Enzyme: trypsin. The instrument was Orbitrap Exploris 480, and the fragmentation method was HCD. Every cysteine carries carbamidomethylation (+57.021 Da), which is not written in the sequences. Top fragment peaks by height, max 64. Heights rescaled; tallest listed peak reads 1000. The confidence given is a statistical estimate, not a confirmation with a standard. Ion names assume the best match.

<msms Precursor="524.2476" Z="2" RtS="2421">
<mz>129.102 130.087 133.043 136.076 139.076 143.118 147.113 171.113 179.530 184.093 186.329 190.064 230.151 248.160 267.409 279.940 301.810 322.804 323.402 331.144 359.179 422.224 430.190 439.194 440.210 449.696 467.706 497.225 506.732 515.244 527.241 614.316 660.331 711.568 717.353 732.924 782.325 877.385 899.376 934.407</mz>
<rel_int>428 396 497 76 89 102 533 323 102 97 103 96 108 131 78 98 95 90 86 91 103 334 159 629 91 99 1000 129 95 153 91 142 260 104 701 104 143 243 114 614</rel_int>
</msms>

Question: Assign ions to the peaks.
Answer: 147.113: y1 +K; 248.160: y2 +T; 422.224: y4 +SS; 660.331: y6 +HT; 717.353: y7 +G; 359.179: y7^2; 877.385: y8 +C; 439.194: y8^2; 934.407: y9 +G; 467.706: y9^2; 171.113: b2 +LG; 331.144: b3 +C; 129.102: y1-18; 130.087: y1-17; 230.151: y2-18; 430.190: y8-18^2; 782.325: b8-18; 143.118: a2; 515.244: p-18^2; 133.043: Imm-C(cam)

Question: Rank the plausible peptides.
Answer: LGCGHTSSTK 99%

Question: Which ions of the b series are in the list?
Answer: b2 and b3.

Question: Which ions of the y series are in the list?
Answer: y1, y2, y4, y6, y7, y8 and y9.

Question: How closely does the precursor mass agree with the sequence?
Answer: Calculated m/z: 524.2480; error: -0.8 ppm.